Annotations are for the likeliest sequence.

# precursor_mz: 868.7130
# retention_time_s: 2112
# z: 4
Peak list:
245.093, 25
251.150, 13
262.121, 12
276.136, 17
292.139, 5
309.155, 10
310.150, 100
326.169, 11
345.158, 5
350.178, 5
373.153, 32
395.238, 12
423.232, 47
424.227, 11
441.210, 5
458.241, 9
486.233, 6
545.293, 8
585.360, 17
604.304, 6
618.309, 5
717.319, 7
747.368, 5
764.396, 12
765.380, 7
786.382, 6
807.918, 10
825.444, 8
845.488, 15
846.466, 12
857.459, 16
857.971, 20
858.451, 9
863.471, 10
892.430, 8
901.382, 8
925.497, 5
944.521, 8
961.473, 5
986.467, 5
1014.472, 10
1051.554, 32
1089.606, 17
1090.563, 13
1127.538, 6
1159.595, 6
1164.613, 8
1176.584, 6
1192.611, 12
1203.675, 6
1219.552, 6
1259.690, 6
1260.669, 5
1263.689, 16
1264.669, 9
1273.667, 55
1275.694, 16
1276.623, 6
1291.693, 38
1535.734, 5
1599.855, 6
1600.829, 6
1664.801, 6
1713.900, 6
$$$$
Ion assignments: 863.471 y7 | 545.293 y9 2+ +PE | 1176.584 y10 +S | 1273.667 y11 +P | 310.150 b3 +TAH | 423.232 b4 +I | 807.918 b15 2+ | 1713.900 b16 +V | 857.459 b16 2+ | 845.488 y7-H2O | 846.466 y7-NH3 | 1159.595 y10-NH3 | 292.139 b3-H2O | 395.238 a4 | 326.169 internal-PEV | 373.153 internal-PM(+15.99)Q | 486.233 internal-PM(+15.99)QI
Peptide: TAHIPEDAKDRIPGIVPM(+15.99)QIPSPEVFEDLIK (60%)
Observed mass: 3470.823 Da

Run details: organism=Mus musculus. Sample details: strain: C57BL/6J; material: retina; extract: global proteome (no glycan enrichment). Protease for the digest: trypsin. The instrument in this experiment was LTQ Orbitrap Velos.